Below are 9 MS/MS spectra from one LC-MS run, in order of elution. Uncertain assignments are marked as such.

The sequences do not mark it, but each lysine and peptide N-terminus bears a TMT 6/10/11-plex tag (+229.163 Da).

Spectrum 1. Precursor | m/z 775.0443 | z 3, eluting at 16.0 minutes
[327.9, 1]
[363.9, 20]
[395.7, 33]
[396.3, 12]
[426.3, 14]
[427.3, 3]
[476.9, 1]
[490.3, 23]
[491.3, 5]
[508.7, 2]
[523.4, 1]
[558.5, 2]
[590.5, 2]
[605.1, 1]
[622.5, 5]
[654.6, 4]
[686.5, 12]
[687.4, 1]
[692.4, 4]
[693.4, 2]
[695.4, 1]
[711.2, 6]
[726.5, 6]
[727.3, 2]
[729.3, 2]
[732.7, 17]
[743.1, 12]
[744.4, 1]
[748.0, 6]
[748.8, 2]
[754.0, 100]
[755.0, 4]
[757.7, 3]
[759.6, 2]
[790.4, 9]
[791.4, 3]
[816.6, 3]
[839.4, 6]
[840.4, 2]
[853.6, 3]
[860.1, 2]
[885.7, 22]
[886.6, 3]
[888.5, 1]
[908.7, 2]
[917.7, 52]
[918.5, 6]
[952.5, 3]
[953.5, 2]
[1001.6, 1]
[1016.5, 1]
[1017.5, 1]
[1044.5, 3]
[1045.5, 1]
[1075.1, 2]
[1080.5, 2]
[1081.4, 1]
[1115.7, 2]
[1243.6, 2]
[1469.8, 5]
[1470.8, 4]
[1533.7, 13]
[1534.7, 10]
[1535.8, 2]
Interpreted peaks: 839.4 is y7 | 952.5 is y8 | 1080.5 is y9 | 654.6 is y11(2+) | 1533.7 is y13 | 790.4 is b5 | 395.7 is b5(2+) | 558.5 is b8(2+) | 1243.6 is b9 | 622.5 is b9(2+) | 686.5 is b10(2+) | 743.1 is b11(2+) | 791.4 is b5+i | 840.4 is y7+i | 953.5 is y8+i | 1081.4 is y9+i | 1534.7 is y13+i
Rank 1: RAM(ox)ADPEVQQIM(diox)SDPAMR
Posterior probability: 20%
Competing matches: RAM(ox)ADPEVQQIMSDPAM(diox)R [15%]
Precursor neutral mass: 2322.111 Da

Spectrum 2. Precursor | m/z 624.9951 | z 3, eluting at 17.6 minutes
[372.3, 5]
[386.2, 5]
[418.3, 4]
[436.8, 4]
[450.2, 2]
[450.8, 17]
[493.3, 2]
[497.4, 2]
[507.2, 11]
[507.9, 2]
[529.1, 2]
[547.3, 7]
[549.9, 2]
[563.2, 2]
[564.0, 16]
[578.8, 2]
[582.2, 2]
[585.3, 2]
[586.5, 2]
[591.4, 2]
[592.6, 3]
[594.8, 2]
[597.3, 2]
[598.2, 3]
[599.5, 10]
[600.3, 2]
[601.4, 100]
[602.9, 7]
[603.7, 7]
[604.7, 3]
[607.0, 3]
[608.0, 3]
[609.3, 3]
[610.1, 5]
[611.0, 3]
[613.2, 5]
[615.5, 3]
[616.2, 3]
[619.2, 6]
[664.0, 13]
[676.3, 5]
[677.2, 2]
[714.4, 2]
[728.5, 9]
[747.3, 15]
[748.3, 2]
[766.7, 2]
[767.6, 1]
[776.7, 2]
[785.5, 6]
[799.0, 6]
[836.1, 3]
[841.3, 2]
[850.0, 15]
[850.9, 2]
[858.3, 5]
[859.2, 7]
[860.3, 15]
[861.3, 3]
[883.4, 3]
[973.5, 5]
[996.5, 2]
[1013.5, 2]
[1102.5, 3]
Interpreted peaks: 418.3 is y3 | 547.3 is y4 | 676.3 is y5 | 747.3 is y6 | 860.3 is y7 | 973.5 is y8 | 1102.5 is y9 | 616.2 is y10(2+) | 450.8 is b5(2+) | 1013.5 is b6 | 507.2 is b6(2+) | 564.0 is b7(2+) | 599.5 is b8(2+) | 664.0 is b9(2+) | 728.5 is b10(2+) | 785.5 is b11(2+) | 850.0 is b12(2+) | 883.4 is b5-NH3 | 996.5 is b6-NH3 | 677.2 is y5+i | 748.3 is y6+i | 861.3 is y7+i
Rank 1: RQQEELLAEENQ(deam)R
Posterior probability: 90%
Competing matches: RQQEELLAEEN(deam)QR [10%]
Backbone bonds with an ion: 10 of 12 | Precursor neutral mass: 1871.963 Da

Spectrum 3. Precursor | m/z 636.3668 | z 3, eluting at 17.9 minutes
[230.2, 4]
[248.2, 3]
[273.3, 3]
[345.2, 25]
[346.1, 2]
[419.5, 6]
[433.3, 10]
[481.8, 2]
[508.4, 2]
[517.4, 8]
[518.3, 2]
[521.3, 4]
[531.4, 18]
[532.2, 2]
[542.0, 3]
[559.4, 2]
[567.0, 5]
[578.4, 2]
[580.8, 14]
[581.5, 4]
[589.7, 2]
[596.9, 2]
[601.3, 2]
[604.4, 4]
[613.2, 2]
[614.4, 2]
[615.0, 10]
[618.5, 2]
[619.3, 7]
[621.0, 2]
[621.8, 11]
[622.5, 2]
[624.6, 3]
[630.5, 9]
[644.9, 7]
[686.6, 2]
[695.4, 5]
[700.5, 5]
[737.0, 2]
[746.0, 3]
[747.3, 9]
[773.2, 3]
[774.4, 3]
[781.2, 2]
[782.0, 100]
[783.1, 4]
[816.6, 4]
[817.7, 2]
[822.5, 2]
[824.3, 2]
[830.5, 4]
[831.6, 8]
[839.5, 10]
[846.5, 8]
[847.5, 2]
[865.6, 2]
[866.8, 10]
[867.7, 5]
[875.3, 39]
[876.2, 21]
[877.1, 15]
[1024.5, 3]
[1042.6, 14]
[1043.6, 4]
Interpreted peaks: 619.3 is y6 | 747.3 is y7 | 846.5 is y8 | 1042.6 is y10 | 700.5 is y11(2+) | 782.0 is y12(2+) | 345.2 is b1 | 508.4 is b2 | 433.3 is b3(2+) | 531.4 is b5(2+) | 580.8 is b6(2+) | 644.9 is b7(2+) | 695.4 is b8(2+) | 746.0 is b9(2+) | 831.6 is b11(2+) | 866.8 is b12(2+) | 1024.5 is y10-H2O | 630.5 is precursor-H2O(3+)
Rank 1: N(deam)YKPVVQTTGNAR
Posterior probability: 99%
Competing matches: n/a
Backbone bonds with an ion: 10 of 12 | Precursor neutral mass: 1906.079 Da

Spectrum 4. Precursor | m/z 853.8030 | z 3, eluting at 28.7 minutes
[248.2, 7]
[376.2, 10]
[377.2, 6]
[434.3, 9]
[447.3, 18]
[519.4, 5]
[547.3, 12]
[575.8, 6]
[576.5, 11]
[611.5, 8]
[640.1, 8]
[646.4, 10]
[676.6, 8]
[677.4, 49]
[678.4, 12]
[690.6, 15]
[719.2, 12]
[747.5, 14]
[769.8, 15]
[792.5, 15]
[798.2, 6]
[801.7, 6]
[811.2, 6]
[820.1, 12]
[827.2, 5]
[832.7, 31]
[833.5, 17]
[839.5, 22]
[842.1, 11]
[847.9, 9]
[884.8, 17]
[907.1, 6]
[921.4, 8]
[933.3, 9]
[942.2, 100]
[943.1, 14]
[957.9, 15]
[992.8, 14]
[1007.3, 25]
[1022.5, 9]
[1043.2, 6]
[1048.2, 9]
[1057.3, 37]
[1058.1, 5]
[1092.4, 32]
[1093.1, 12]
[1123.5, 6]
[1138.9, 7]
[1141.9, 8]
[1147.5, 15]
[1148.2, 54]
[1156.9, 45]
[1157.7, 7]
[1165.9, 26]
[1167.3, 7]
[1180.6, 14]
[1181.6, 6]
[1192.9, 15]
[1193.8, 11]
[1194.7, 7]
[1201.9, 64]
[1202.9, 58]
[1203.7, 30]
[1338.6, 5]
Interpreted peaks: -
Rank 1: not identified
Precursor neutral mass: 2558.387 Da

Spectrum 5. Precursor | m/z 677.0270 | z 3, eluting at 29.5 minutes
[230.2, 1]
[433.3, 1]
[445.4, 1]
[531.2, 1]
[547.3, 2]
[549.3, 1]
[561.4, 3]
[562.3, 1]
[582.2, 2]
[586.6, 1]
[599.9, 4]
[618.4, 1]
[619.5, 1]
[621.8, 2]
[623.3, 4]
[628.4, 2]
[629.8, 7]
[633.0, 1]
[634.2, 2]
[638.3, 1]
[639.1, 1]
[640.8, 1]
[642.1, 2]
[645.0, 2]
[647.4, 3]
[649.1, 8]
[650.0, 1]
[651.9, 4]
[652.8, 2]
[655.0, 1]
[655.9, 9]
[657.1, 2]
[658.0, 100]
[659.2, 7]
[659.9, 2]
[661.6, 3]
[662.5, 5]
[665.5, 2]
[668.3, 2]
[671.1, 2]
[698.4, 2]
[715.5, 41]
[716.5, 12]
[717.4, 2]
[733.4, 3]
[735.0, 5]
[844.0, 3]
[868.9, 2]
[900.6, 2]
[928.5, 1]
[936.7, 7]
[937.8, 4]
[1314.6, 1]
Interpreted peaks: 547.3 is y3 | 715.5 is y5 | 735.0 is y11(2+) | 844.0 is y12(2+) | 561.4 is b2 | 733.4 is b4 | 658.0 is b8(2+) | 671.1 is precursor-H2O(3+) | 562.3 is b2+i | 716.5 is y5+i
Rank 1: LW(diox)GDRYFDPANGK
Posterior probability: 90%
Competing matches: n/a
Backbone bonds with an ion: 5 of 12 | Precursor neutral mass: 2028.059 Da

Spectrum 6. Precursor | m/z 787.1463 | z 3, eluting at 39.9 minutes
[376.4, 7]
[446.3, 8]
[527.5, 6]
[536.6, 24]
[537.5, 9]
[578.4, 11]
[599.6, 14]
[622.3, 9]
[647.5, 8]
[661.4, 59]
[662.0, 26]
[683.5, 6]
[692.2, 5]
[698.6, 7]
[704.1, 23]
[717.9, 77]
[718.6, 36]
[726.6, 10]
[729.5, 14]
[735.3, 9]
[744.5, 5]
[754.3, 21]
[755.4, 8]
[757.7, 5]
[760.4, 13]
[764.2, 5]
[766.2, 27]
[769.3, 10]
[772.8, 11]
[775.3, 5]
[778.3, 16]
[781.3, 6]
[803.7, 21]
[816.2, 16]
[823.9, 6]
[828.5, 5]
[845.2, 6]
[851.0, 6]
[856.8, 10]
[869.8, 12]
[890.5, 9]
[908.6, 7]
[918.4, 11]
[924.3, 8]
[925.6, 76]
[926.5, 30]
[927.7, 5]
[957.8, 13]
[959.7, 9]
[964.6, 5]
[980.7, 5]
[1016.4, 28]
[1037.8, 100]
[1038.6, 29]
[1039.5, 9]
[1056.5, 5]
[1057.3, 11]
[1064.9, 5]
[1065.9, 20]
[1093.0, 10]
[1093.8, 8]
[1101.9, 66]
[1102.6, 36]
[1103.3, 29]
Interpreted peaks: 446.3 is y4 | 729.5 is y7 | 828.5 is y8 | 925.6 is y9 | 698.6 is y11(2+) | 803.7 is y13(2+) | 959.7 is y17(2+) | 1016.4 is y18(2+) | 683.5 is b5 | 754.3 is b6 | 964.6 is b8 | 661.4 is b9(2+) | 717.9 is b10(2+) | 816.2 is b12(2+) | 957.8 is b15(2+) | 1064.9 is b17(2+) | 908.6 is y9-NH3 | 781.3 is precursor-H2O(3+) | 755.4 is b6+i | 926.5 is y9+i
Rank 1: VLD(-h2o)SGAPIKIPVGPETLGR
Posterior probability: 55%
Competing matches: VLDS(-h2o)GAPIKIPVGPETLGR [35%]
Precursor neutral mass: 2358.417 Da

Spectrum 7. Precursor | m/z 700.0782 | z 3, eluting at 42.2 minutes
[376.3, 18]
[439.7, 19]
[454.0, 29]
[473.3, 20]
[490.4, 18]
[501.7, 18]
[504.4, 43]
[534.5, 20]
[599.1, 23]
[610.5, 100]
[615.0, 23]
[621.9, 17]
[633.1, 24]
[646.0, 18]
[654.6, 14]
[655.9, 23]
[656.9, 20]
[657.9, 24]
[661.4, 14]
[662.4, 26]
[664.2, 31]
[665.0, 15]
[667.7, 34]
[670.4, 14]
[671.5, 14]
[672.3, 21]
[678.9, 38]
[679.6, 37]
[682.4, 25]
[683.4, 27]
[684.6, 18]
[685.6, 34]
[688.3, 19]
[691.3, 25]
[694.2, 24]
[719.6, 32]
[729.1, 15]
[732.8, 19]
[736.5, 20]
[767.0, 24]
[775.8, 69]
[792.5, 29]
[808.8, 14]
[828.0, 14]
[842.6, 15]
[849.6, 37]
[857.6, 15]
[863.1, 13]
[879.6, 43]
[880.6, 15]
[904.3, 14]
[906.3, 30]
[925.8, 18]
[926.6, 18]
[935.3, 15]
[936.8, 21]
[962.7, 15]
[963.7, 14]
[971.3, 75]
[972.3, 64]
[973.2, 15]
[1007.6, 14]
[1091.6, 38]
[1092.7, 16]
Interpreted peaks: 661.4 is y5 | 879.6 is y6 | 1091.6 is y8 | 454.0 is b4(2+) | 1007.6 is b5 | 504.4 is b5(2+) | 610.5 is b7(2+) | 719.6 is b8(2+) | 775.8 is b9(2+) | 849.6 is b10(2+) | 906.3 is b11(2+) | 962.7 is b12(2+) | 694.2 is precursor-H2O(3+) | 880.6 is y6+i | 1092.7 is y8+i
Rank 1: KVGYTPDW(diox)IFLLR
Posterior probability: 90%
Competing matches: n/a
Backbone bonds with an ion: 8 of 12 | Precursor neutral mass: 2097.213 Da

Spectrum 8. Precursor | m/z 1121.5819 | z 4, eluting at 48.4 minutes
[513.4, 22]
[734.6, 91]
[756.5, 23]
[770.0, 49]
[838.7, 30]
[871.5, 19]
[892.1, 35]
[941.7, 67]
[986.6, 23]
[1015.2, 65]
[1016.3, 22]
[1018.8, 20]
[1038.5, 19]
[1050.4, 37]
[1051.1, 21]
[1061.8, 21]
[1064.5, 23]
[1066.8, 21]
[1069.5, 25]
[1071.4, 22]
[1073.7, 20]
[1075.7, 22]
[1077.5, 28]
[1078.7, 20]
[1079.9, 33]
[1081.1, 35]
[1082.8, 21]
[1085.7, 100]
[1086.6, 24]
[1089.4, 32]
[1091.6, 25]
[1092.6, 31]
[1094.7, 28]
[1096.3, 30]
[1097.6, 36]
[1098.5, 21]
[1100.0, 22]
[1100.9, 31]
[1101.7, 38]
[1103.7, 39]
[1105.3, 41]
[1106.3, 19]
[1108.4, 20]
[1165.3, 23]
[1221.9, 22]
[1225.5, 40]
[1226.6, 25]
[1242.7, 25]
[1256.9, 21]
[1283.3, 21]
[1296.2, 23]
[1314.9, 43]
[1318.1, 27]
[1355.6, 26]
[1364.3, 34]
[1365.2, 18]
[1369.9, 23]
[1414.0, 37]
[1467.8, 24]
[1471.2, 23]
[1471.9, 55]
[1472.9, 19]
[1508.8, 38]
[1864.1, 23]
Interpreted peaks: 513.4 is y2 | 756.5 is y5 | 871.5 is y6 | 986.6 is y7 | 1242.7 is y9 | 1355.6 is y10 | 1318.1 is y31(3+) | 1467.8 is b9 | 734.6 is b9(2+) | 770.0 is b10(2+) | 892.1 is b12(2+) | 941.7 is b13(2+) | 1015.2 is b14(2+) | 1221.9 is b18(2+) | 1314.9 is b20(2+) | 1364.3 is b21(2+) | 1414.0 is b22(2+) | 1471.2 is b23(2+) | 1864.1 is b29(2+) or b13-H2O
Rank 1: EGDLSTKYDAPFVFAEVNADVVDWIQQDDGSVHK with an M+1 precursor
Posterior probability: 98%
Competing matches: n/a
Backbone bonds with an ion: 17 of 33 | Precursor neutral mass: 4482.298 Da (M+1 peak)

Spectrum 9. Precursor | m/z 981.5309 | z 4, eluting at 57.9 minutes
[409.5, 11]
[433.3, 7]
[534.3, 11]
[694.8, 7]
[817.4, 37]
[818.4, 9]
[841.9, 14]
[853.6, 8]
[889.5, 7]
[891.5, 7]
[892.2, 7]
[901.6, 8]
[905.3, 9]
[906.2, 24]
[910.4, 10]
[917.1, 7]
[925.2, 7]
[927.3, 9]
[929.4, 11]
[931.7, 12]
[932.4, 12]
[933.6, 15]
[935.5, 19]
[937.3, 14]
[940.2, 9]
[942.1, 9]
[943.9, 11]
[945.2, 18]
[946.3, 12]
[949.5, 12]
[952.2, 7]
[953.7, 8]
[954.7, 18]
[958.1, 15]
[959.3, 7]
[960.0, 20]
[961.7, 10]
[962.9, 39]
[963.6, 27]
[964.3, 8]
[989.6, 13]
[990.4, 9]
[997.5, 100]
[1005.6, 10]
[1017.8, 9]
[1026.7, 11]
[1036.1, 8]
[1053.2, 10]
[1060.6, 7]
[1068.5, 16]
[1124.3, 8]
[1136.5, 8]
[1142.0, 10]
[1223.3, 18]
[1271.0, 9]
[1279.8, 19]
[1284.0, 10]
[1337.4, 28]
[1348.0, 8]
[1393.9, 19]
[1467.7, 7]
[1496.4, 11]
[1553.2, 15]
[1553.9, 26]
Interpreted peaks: 433.3 is y2 | 534.3 is y3 | 817.4 is y6 | 409.5 is y6(2+) | 932.4 is y7 | 989.6 is y8 | 1136.5 is y9 | 694.8 is b8(2+) | 841.9 is b10(2+) | 906.2 is b11(2+) | 962.9 is b12(2+) | 1026.7 is b13(2+) | 1142.0 is b15(2+) | 1223.3 is b16(2+) | 1279.8 is b17(2+) | 1337.4 is b18(2+) | 1393.9 is b19(2+) | 1467.7 is b20(2+) | 1553.2 is b22(2+) | 818.4 is y6+i | 990.4 is y8+i
Rank 1: KILLEM(ox)GEFFQIQDDYLDLFGDPSVTGK with an M+1 precursor
Posterior probability: 95%
Competing matches: n/a
Backbone bonds with an ion: 15 of 27 | Precursor neutral mass: 3922.094 Da (M+1 peak)

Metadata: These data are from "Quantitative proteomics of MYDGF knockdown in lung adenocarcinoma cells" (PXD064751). The specimen is from Homo sapiens. Digestion was done with trypsin. Recorded with CID fragmentation (instrument: Orbitrap Fusion Lumos). Fragment tolerance: 0.5 m/z.